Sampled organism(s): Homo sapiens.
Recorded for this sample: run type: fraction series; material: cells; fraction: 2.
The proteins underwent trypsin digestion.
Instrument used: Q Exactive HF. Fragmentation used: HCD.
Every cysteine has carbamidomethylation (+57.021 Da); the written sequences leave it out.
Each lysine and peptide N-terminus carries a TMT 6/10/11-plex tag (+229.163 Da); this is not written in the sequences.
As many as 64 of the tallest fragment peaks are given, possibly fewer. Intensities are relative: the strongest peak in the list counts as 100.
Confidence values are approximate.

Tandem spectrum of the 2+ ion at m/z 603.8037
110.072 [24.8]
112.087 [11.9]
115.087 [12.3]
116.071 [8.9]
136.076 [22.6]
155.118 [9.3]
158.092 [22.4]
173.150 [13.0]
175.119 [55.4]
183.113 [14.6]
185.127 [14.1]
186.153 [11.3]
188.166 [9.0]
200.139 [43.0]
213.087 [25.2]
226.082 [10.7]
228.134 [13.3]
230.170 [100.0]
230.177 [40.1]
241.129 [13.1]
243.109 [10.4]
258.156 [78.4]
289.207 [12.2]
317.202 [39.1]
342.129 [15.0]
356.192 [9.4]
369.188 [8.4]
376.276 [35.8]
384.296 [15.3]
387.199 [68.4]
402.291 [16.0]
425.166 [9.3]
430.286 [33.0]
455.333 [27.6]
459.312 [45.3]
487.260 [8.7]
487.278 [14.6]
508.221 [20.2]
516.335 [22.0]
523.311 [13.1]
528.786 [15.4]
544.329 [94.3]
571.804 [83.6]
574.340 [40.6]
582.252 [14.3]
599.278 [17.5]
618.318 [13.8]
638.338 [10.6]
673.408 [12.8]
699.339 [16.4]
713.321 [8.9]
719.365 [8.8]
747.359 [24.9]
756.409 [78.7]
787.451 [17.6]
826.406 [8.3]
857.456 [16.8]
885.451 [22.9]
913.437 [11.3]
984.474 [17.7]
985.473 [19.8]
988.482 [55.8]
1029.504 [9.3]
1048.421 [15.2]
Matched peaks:
175.12	y1 +R
317.20	b1 +S
430.29	b2 +L
544.33	b3 +N
756.41	b5 +PD
885.45	b6 +E
158.09	y1-NH3
258.16	y2-CH4SO
387.20	y3-CH4SO
599.28	y5-CH4SO
713.32	y6-CH4SO
826.41	y7-CH4SO
289.21	a1
402.29	a2
516.34	a3
857.46	a6
571.80	p-CH4SO²⁺
342.13	internal PDE
112.09	R-NH3 immonium
230.17	intact tag
Rank 1: SLNPDEM(+15.99)R (confidence 0.99)
PTMs: oxidation on M7
Precursor mass error: +1.3 ppm
Share of listed intensity explained: 50%
Cleavages seen: 6 of 7
Protein: Importin subunit alpha-5 (KPNA1, P52294)
Protein positions: 18-25
Organism: Homo sapiens
Order not shown by the fragments: P4-D5